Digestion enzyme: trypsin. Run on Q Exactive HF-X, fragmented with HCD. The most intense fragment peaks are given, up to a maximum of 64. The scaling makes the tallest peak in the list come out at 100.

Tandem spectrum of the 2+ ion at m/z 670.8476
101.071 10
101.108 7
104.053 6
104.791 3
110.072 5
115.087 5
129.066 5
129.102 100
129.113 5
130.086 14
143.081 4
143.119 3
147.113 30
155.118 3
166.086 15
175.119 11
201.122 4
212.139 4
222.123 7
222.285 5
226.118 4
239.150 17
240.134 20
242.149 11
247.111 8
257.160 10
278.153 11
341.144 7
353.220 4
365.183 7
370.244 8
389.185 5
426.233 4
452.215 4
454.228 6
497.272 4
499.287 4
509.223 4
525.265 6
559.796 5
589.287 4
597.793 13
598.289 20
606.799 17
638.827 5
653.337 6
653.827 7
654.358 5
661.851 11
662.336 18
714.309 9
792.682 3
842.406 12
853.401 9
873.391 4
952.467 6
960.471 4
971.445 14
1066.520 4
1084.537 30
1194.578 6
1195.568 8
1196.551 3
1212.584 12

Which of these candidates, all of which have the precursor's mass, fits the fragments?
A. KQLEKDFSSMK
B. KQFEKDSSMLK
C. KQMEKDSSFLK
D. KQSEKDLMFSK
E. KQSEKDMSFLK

A = KQLEKDFSSMK. Count of matched b and y ions: 15 for A, 7 for B, 7 for C, 8 for D and 7 for E.

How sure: 99%
Matched peaks:
ion	m/z
Imm-Q	101.07
a1	101.11
Imm-M	104.05
y1-H2O	129.10
y1-NH3	130.09
y1	147.11
b2-H2O	239.15
b2-NH3	240.13
internal QL	242.15
b2	257.16
y2	278.15
b3-NH3	353.22
y3	365.18
b3	370.24
y4	452.22
b4	499.29
b10-NH3++	589.29
b10++	597.79
y10-NH3++	598.29
y10++	606.80
p-NH3++	662.34
y6	714.31
y7	842.41
y8	971.45
y9-H2O	1066.52
y9	1084.54
b10	1194.58
y10-NH3	1195.57
y10	1212.58